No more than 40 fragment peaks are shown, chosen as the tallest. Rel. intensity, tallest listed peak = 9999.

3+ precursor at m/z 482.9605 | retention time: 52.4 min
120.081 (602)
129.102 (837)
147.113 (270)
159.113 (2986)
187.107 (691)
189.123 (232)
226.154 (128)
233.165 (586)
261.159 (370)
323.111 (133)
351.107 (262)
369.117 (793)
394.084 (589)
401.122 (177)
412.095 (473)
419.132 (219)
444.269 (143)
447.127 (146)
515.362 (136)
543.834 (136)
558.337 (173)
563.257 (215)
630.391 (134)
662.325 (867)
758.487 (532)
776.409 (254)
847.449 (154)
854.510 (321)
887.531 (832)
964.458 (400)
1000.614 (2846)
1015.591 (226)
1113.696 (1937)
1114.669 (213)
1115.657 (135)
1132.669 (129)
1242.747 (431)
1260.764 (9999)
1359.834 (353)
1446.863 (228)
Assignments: y1 (147.11), y4 (515.36), y5 (630.39), y6 (758.49), y7 (887.53), y7++ (444.27), y8 (1000.61), y9 (1113.70), y10 (1260.76), y11 (1359.83), b2 (187.11), y1-H2O (129.10), y10-H2O (1242.75), a2 (159.11), precursor (1446.86), int(FL-CO) (233.17), int(FL) (261.16), imm. F (120.08)
Match: SVFLLEKDRLVK
Confidence: very strong, 99%
Runners-up: none
Formula: C67H115N17O18; Theoretical neutral mass: 1445.8606 Da; Mass error: -0.6 ppm; Intensity explained: 79%; Backbone bonds with an ion: 9 of 11; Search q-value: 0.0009; Protein's organism: Homo sapiens; Neutral mass: 1445.860 Da; Residues whose order the peaks leave open: R9-V11

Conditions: The sample was obtained from Homo sapiens. Detergent lysis, W6/32 anti-HLA class I immunoprecipitation, acid elution, reversed-phase prefractionation pooled into two fractions (odd/even), nano-UPLC-MS/MS on Orbitrap Fusion Lumos, unspecific cleavage, label-free. A protease was not used on the sample before the peptides were measured. The instrument used was Orbitrap Fusion Lumos.